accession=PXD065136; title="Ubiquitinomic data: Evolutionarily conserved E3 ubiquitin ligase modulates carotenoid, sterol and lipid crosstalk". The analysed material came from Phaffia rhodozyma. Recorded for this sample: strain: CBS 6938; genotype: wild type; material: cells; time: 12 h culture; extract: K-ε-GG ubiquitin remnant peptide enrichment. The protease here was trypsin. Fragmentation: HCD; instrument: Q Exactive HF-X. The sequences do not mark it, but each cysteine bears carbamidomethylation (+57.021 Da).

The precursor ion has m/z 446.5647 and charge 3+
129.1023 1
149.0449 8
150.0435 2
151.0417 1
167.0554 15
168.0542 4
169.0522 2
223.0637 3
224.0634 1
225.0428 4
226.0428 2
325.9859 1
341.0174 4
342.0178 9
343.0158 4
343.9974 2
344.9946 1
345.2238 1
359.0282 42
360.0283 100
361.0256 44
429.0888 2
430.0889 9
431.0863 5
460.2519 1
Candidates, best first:
1. TTRPYTSADVAR	about even
Neutral mass: 1336.672 Da
Ions assigned:
y4 460.2519
y3 345.2238